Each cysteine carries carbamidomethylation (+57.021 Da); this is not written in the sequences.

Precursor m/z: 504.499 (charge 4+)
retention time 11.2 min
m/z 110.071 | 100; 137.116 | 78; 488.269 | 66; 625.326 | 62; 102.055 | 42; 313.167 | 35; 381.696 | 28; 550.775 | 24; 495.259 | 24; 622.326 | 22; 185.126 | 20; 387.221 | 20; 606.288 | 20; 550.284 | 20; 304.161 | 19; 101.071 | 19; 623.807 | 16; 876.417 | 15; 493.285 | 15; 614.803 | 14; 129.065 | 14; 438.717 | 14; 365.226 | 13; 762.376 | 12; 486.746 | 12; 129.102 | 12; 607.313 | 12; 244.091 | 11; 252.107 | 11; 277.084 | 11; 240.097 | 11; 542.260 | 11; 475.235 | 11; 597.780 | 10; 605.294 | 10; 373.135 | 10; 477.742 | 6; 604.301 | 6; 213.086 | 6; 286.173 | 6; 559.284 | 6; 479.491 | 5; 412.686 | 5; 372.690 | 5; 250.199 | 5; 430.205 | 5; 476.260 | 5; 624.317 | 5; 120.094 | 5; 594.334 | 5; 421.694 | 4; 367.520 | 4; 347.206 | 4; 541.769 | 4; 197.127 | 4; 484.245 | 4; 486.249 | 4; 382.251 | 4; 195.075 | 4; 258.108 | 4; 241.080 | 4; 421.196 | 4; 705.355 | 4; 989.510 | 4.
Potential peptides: {"K[Label:13C(6)15N(2)]LDQEM[Oxidation]EQLNHHTTTR[Label:13C(6)15N(4)]": "secure"}
Mods: a heavy SILAC label on K1, oxidation on M6 and a heavy SILAC label on R16 | Molecular formula: C69[13C]12H133N21[15N]6O30S | Backbone bonds with an ion: 14 of 15 | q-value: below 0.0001 | Source protein: DNA repair protein RAD50 (RAD50, Q92878) | Position in protein: 520-535 | Species: Homo sapiens | Precursor neutral mass: 2013.967 Da | Stretches of unproven order: K1-L2
Interpreted peaks: 110.071 = immonium H; 488.269 = y4; 625.326 = y5; 102.055 = immonium E; 313.167 = y5(2+); 381.696 = y6(2+); 550.775 = y9-17(2+); 495.259 = y8(2+); 622.326 = b5; 185.126 = y1; 387.221 = y3; 550.284 = y9-18(2+); 304.161 = y5-18(2+); 101.071 = immonium Q; 623.807 = y10(2+); 876.417 = y7; 493.285 = b4; 614.803 = y10-18(2+); 438.717 = y7(2+); 365.226 = b3; 762.376 = y6; 486.746 = y8-17(2+); 607.313 = y5-18; 244.091 = int DQ; 252.107 = int NH; 277.084 = int EM[Oxidation]; 240.097 = int QE-18; 605.294 = b5-17; 373.135 = int DQE; 286.173 = y2; 559.284 = y9(2+); 372.690 = y6-18(2+); 250.199 = b2; 430.205 = y7-17(2+); 476.260 = b4-17; 594.334 = a5; 486.249 = y8-18(2+); 258.108 = int QE; 989.510 = y8

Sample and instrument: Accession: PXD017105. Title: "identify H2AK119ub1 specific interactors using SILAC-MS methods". Derived from Homo sapiens. Experimental condition: strain: HEK293T; material: nuclear extract pull-down; extract: mononucleosome pull-down, in-gel digest; bait: H2AK119ub1 mononucleosome and unmodified H2A mononucleosome mixed. The protease used was trypsin. The fragmentation method was HCD, and the measurements were made on Q Exactive.